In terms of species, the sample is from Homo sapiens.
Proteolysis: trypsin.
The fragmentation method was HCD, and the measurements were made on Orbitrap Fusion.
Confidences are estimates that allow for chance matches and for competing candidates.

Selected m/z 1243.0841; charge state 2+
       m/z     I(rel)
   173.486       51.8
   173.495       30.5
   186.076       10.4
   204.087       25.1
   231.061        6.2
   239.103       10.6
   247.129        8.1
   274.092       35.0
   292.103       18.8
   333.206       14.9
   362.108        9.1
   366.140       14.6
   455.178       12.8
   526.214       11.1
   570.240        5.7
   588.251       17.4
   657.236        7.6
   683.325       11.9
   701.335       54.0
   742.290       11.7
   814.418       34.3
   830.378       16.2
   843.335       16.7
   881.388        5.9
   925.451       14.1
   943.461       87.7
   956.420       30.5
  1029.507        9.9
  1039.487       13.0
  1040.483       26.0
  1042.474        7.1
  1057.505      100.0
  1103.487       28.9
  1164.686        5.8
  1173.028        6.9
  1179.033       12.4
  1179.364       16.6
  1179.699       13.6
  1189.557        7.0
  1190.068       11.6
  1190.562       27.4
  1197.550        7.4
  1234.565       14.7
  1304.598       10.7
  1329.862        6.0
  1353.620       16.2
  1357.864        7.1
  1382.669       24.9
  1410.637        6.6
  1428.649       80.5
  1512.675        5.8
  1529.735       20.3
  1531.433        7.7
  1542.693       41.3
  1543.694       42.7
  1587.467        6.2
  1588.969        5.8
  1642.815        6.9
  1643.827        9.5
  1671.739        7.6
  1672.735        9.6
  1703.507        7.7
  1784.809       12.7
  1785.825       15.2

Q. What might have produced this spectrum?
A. LSEEEILENPDLFLTSEATDYG, 99%

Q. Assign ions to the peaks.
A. [(239.103, "y2"), (455.178, "y4"), (526.214, "y5"), (742.290, "y7"), (843.335, "y8"), (956.420, "y9"), (1103.487, "y10"), (1428.649, "y13"), (1542.693, "y14"), (1671.739, "y15"), (1784.809, "y16"), (588.251, "b5"), (701.335, "b6"), (814.418, "b7"), (943.461, "b8"), (1057.505, "b9"), (1382.669, "b12"), (1529.735, "b13"), (1642.815, "b14"), (1410.637, "y13-H2O"), (570.240, "b5-H2O"), (683.325, "b6-H2O"), (925.451, "b8-H2O"), (1039.487, "b9-H2O"), (1040.483, "b9-NH3"), (1029.507, "a9"), (1234.565, "p-NH3(2+)"), (1543.694, "y14 M+1"), (1643.827, "b14 M+1"), (1672.735, "y15 M+1"), (1785.825, "y16 M+1")]